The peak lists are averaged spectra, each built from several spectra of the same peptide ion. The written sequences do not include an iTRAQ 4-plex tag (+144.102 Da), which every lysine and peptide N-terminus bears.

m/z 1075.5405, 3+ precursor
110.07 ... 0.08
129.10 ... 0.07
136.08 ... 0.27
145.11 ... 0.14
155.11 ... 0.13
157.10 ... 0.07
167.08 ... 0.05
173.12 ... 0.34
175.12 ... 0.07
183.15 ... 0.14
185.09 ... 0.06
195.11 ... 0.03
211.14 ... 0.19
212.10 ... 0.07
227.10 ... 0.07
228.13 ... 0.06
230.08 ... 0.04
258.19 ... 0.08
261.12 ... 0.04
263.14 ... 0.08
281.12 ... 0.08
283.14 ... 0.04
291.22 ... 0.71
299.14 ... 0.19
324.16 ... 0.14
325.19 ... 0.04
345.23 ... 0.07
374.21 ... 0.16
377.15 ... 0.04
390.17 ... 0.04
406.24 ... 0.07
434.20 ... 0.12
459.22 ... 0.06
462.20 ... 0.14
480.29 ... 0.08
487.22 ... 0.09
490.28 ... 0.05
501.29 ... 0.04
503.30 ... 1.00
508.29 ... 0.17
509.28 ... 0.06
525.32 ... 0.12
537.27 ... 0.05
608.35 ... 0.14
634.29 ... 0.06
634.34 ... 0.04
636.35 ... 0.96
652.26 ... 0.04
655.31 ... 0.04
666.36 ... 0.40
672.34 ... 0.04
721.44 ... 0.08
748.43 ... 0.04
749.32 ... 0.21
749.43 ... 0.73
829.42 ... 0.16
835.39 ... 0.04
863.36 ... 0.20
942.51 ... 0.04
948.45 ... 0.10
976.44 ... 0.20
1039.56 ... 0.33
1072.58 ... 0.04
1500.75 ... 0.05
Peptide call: ISYQLPPEYFDNLPSNYPLYYPDK
Certainty: near certain
Modifications: only the fixed ones; Cleavages seen: 14 of 23
Annotation: 136.08 -> imm Y | 145.11 -> cleaved tag | 157.10 -> PS-CO internal | 167.08 -> PS-H2O internal | 183.15 -> LP-CO internal | 185.09 -> PS internal | 195.11 -> y2-NH3 2+ | 211.14 -> LP internal | 227.10 -> PE internal | 228.13 -> NL internal | 230.08 -> DN internal | 258.19 -> b1 | 261.12 -> YP internal | 281.12 -> PSN-H2O internal | 291.22 -> y1 | 299.14 -> PSN internal | 324.16 -> PPE internal | 325.19 -> NLP internal | 345.23 -> b2 | 374.21 -> YPL internal | 377.15 -> FDN internal | 390.17 -> PEY internal | 406.24 -> y2 | 462.20 -> PSNY internal | 480.29 -> a3 | 487.22 -> PPEY internal | 490.28 -> b3-H2O | 503.30 -> y3 | 508.29 -> b3 | 537.27 -> YPLY internal | 608.35 -> a4 | 634.29 -> PPEYF internal | 636.35 -> b4 | 652.26 -> PEYFD internal | 666.36 -> y4 | 672.34 -> PSNYPL internal | 721.44 -> a5 | 749.32 -> PPEYFD internal | 749.43 -> b5 | 829.42 -> y5 | 942.51 -> y6 | 1039.56 -> y7 | 1072.58 -> b8 | 1500.75 -> y11

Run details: Organism of origin: Plasmodium falciparum. MS/MS fragmentation: HCD.